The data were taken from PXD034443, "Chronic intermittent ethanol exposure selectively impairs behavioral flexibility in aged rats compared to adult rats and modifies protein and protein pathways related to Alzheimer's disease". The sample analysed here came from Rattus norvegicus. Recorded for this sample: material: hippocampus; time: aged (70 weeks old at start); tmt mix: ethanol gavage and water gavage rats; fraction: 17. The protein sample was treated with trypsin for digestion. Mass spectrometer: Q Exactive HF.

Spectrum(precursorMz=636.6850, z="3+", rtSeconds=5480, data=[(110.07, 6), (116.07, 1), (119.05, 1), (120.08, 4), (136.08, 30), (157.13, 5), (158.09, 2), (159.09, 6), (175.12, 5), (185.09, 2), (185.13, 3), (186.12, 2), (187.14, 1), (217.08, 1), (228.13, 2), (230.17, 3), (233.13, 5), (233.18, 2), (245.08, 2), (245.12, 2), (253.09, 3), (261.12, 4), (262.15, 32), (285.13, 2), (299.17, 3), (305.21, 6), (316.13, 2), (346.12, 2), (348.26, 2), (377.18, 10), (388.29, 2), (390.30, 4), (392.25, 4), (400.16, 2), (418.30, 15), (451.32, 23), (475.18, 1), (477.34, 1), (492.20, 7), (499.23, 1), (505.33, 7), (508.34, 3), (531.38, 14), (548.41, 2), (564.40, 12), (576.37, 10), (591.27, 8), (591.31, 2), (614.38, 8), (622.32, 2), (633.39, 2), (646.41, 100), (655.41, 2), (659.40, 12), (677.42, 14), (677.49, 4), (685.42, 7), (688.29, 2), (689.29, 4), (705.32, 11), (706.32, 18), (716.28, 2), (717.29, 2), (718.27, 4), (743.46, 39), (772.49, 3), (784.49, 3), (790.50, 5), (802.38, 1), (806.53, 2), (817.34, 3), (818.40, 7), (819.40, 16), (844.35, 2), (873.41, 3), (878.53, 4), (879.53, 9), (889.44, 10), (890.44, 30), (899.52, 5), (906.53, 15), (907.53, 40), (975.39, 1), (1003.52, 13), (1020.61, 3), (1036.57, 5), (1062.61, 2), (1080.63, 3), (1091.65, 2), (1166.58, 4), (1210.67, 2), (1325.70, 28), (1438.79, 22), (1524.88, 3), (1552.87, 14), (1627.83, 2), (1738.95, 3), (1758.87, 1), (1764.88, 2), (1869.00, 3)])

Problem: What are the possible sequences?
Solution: (tmtpro)-LLDPYIALNVDDSR
Confidence: high
Lower-ranked matches: -

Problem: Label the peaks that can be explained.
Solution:
m/z 136.08: immonium Y
m/z 157.13: internal-IA-CO
m/z 158.09: y1-NH3
m/z 175.12: y1
m/z 185.13: internal-IA
m/z 228.13: internal-LN
m/z 233.13: internal-PY-CO
m/z 245.12: y2-NH3
m/z 261.12: internal-PY
m/z 262.15: y2
m/z 299.17: internal-ALN
m/z 305.21: cleaved tag
m/z 377.18: y3
m/z 390.30: a1
m/z 418.30: b1
m/z 475.18: y4-NH3
m/z 492.20: y4
m/z 531.38: b2
m/z 591.27: y5
m/z 646.41: b3
m/z 688.29: y6-NH3
m/z 705.32: y6
m/z 743.46: b4
m/z 818.40: y7
m/z 878.53: a5
m/z 889.44: y8
m/z 906.53: b5

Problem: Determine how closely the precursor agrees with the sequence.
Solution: By calculation the m/z is 636.6848, which means an error of +0.4 ppm.

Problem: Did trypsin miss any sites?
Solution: No missed cleavages.